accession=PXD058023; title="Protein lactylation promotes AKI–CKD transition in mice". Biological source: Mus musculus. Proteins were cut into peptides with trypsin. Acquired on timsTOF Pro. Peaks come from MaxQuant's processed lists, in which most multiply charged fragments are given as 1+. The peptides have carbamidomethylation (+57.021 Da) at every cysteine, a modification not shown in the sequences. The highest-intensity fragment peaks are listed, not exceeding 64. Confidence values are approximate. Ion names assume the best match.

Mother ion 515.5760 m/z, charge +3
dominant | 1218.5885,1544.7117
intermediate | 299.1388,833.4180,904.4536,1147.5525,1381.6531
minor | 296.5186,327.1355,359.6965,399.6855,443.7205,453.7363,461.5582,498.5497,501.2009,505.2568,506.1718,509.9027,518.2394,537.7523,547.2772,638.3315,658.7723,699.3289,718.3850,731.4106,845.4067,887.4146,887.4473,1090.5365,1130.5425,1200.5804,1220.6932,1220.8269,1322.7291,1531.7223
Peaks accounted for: 718.3850 = y_5, 359.6965 = y_5²⁺, 833.4180 = y_6, 904.4536 = y_7, 1090.5365 = y_8, 1147.5525 = y_9, 1218.5885 = y_10, 1381.6531 = y_11, 327.1355 = b_2, 887.4146 = y_7-NH3, 443.7205 = y_7-H2O²⁺, 1130.5425 = y_9-NH3, 1200.5804 = y_10-H2O, 299.1388 = a_2, 509.9027 = precursor-NH3³⁺, 1544.7117 = precursor
Assignment: YYAGWADK(+86.04)YHGK
Probability correct: 90%
Chemical formula: C74H97N17O20
Calculated monoisotopic mass: 1543.7096 Da
Error: -2.2 ppm
Explained intensity: 91%
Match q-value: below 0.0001